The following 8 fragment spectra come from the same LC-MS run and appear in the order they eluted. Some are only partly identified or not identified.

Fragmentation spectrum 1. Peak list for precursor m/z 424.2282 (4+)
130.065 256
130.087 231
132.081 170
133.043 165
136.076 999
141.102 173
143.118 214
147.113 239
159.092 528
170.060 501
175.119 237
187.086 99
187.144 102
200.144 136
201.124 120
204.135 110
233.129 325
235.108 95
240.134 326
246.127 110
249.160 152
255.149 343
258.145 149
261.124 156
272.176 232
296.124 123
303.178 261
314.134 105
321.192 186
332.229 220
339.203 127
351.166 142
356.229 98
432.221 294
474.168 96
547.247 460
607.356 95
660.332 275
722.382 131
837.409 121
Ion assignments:
mz,ion
147.113,y1 +K
332.229,y2 +K[+57.0215]
607.356,y4 +FQ
722.382,y5 +D
837.409,y6 +D
356.229,b3 +QKV
130.087,y1-NH3
240.134,b2-NH3
339.203,b3-NH3
136.076,imm(Y)
Top candidate: QKVQPYLDDFQK[+57.0215]K
Chance of being right: 0.70
Lower-ranked matches: QKVQPYLDDFQKK[+57.0215] 0.05; other 0.25
The site of the modification is ambiguous.

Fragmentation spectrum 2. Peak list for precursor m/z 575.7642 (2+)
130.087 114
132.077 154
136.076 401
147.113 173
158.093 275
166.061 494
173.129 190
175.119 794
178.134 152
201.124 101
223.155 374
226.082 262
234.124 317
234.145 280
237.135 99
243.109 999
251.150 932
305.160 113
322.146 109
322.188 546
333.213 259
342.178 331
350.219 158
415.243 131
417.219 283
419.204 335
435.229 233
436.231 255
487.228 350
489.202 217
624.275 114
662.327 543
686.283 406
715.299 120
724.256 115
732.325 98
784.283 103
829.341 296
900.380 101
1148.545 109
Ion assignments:
mz,ion
175.119,y1 +R
322.188,y2 +F
436.231,y3 +N
662.327,y5 +PE
900.380,y7 +VD[+23.9581]
251.150,b2 +LH
350.219,b3 +V
489.202,b4 +D[+23.9581]
715.299,b6 +PE
829.341,b7 +N
158.093,y1-NH3
305.160,y2-NH3
419.204,y3-NH3
784.283,y6-NH3
223.155,a2
237.135,internal-HV
Top candidate: LHVDPENFR with an aluminium ion in place of three protons (+23.958 Da) (unlocalised)
Chance of being right: 0.90

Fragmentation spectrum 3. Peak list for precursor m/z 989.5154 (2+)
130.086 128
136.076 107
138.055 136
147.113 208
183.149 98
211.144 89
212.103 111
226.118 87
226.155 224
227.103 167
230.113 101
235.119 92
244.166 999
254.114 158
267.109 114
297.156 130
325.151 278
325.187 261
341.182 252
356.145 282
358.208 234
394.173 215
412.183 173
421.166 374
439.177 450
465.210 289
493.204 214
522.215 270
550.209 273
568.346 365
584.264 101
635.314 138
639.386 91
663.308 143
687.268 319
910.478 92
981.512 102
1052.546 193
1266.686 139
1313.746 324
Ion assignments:
mz,ion
147.113,y1 +K
244.166,y2 +P
358.208,y3 +N
568.346,y5 +PL
639.386,y6 +A
421.166,b4
550.209,b5 +E
687.268,b6 +H
130.086,y1-NH3
226.155,y2-H2O
341.182,y3-NH3
522.215,a5
325.187,internal-PLN
Top candidate: VAPEEHPVLLTEAPLNPK plus an aluminium ion in place of three protons (+23.958 Da), site not determined
Chance of being right: 0.40
Lower-ranked matches: other 0.60

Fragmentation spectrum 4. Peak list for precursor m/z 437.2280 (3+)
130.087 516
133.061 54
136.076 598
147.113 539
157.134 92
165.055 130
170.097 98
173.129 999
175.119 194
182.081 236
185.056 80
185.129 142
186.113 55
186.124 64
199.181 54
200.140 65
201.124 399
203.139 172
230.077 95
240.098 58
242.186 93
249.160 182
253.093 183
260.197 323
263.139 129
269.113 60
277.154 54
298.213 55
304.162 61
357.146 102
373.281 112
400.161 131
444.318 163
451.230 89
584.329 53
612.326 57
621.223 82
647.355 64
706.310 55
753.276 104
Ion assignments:
mz,ion
147.113,y1 +K
260.197,y2 +L
373.281,y3 +L
444.318,y4 +A
230.077,b2 +DN
753.276,b6
130.087,y1-NH3
242.186,y2-H2O
298.213,internal-IAL
Top candidate: DNLDRDIALLK with an aluminium ion in place of three protons (+23.958 Da) (unlocalised)
Chance of being right: 0.90
Taxon: Equus caballus

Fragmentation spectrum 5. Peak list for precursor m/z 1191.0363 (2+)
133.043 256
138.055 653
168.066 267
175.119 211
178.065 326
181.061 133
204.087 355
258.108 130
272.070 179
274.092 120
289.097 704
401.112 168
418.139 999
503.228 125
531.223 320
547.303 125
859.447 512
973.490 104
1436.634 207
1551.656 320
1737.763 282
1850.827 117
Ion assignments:
mz,ion
175.119,y1 +R
547.303,y4 +MQL
859.447,y7 +PSQ
973.490,y8 +N
1436.634,y12
1551.656,y13 +D
1737.763,y15 +SV
1850.827,y16 +L
289.097,b2 +C[+57.0215]Q
418.139,b3 +E
531.223,b4 +I
272.070,b2-NH3
401.112,b3-NH3
133.043,a1
503.228,a4
258.108,internal-QE
Top candidate: C[+57.0215]QEILSVDC[+57.0215]STN[+0.9840]NPSQMQLR
Chance of being right: 0.90
Lower-ranked matches: C[+57.0215]QEILSVDC[+57.0215]STNN[+0.9840]PSQMQLR 0.05
The site of the modification is ambiguous.
Precursor mass error: +5.2 ppm
Explained intensity: 72%
Taxon: Equus caballus
Residues whose order the peaks leave open: C1-Q2, S6-V7, C9-N12, P14-Q16, M17-L19

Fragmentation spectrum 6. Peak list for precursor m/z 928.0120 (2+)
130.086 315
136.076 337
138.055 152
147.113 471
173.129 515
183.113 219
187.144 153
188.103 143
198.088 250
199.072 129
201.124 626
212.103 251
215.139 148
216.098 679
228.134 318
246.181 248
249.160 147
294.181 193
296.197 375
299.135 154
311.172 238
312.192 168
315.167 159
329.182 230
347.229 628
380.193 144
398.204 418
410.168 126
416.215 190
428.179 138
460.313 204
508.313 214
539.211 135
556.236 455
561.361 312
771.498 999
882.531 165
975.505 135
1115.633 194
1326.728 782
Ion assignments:
mz,ion
147.113,y1 +K
246.181,y2 +V
347.229,y3 +T
460.313,y4 +I
561.361,y5 +T
771.498,y7 +PL
1115.633,y10 +SQ[+0.9840]Q
1326.728,y12 +PN
201.124,b2 +LS
130.086,y1-NH3
882.531,y8-NH3
183.113,b2-H2O
296.197,b3-H2O
173.129,a2
187.144,internal-LT-CO
188.103,internal-NT-CO
198.088,internal-NT-H2O
212.103,internal-PN
215.139,internal-LT
216.098,internal-NT
228.134,internal-IN
294.181,internal-PLT-H2O
299.135,internal-PNS
311.172,internal-INT-H2O
312.192,internal-PLT
315.167,internal-SIN
329.182,internal-INT
416.215,internal-SINT
428.179,internal-PNSQ[+0.9840]
556.236,internal-PNSQ[+0.9840]Q
Top candidate: LSINTPNSQ[+0.9840]QPLTITVK
Chance of being right: 0.65
Lower-ranked matches: LSINTPNSQQ[+0.9840]PLTITVK 0.25
The site of the modification is ambiguous.
Taxon: Equus caballus

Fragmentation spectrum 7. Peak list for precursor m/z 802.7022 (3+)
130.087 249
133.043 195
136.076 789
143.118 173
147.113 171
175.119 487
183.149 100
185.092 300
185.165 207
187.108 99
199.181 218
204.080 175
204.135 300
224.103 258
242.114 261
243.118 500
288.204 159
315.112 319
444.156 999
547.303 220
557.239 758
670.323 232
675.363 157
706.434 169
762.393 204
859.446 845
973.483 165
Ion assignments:
mz,ion
175.119,y1 +R
288.204,y2 +L
547.303,y4 +MQ
675.363,y5 +Q
762.393,y6 +S
859.446,y7 +P
973.483,y8 +N
315.112,b2 +[+26.0157]-C[+57.0215]Q
444.156,b3 +E
557.239,b4 +I
670.323,b5 +L
185.092,internal-PS
187.108,internal-SV
133.043,imm(C(cam))
Top candidate: [+26.0157]-C[+57.0215]QEILSVDC[+57.0215]STNNPSQMQLR
Chance of being right: 0.90
Precursor mass error: +3.1 ppm
Explained intensity: 59%
Taxon: Equus caballus
Residues whose order the peaks leave open: C1-Q2, S6-N12, M17-Q18

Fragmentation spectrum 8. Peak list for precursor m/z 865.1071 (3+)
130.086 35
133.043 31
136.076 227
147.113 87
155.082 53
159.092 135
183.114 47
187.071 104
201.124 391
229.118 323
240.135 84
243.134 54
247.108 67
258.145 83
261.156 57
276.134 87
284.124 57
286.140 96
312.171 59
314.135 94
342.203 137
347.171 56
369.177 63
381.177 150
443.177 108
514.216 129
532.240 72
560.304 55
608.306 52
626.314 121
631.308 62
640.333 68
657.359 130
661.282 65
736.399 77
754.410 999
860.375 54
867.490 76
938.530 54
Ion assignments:
mz,ion
147.113,y1 +K
261.156,y2 +N
560.304,y5 +GEL
657.359,y6 +P
754.410,y7 +P
867.490,y8 +L
938.530,y9 +A
187.071,b2 +EG
286.140,b3 +V
130.086,y1-NH3
640.333,y6-NH3
736.399,y7-H2O
532.240,b5-H2O
631.308,b6-H2O
258.145,a3
155.082,internal-PG
183.114,internal-TV-H2O
201.124,internal-TV
243.134,internal-EL
276.134,internal-FQ
284.124,internal-PGE
314.135,internal-PTD
347.171,internal-AFQ
381.177,internal-PPGE
443.177,internal-PTDE
514.216,internal-PTDEA
608.306,internal-PPGELN
661.282,internal-PTDEAF
136.076,imm(Y)
Top candidate: EGVYTVFAPTDEAFQALPPGELNK
Chance of being right: 0.90
Precursor mass error: +9.5 ppm
Explained intensity: 77%
Taxon: Equus caballus
Residues whose order the peaks leave open: E1-G2, Y4-Q15, G20-L22

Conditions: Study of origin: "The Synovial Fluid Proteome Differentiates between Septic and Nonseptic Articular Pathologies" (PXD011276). The biological source of the sample is Equus caballus. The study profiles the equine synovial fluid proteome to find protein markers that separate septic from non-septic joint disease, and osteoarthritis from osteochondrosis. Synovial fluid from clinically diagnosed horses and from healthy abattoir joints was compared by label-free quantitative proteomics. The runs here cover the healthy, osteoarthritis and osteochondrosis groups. Recorded for this sample: material: synovial fluid; health: healthy; collection: post mortem, abattoir; extract: ProteoMiner low-abundance protein enrichment, on-bead tryptic digest. The protein sample was treated with trypsin for digestion. Spectra were acquired on Q Exactive.